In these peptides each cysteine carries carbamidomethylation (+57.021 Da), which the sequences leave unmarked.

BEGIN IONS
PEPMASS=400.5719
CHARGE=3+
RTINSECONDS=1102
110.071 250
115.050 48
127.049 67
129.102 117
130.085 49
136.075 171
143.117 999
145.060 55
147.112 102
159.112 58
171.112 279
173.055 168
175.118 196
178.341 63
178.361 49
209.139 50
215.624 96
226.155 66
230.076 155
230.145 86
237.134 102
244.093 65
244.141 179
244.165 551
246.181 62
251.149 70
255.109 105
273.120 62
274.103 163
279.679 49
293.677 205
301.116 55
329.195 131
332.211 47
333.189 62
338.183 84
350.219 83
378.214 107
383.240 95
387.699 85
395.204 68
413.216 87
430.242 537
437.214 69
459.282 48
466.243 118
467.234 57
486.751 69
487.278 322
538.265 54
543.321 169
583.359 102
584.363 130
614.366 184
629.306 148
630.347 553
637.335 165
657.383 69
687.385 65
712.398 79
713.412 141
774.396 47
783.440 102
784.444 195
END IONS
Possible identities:
1. HLVHVAIPASR: 99%
Modifications: none; Precursor mass error: +0.3 ppm; Intensity explained: 30%; Backbone bonds with an ion: 8 of 10; Measured neutral mass: 1198.694 Da
What each peak is:
  110.071 imm(H)
  175.118 y1
  215.624 y4^2
  244.141 b4^2
  251.149 b2
  293.677 b5^2
  329.195 b6^2
  332.211 b3-18
  333.189 y3
  350.219 b3
  413.216 y4-17
  430.242 y4
  459.282 a4
  487.278 b4
  543.321 y5
  614.366 y6
  657.383 b6

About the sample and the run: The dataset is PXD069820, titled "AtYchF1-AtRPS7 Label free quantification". The biological source of the sample is Arabidopsis thaliana. Recorded for this sample: material: whole seedlings; time: 11 days old. Protease used: trypsin. The measurements used Orbitrap Fusion Lumos as the mass spectrometer and HCD for fragmentation.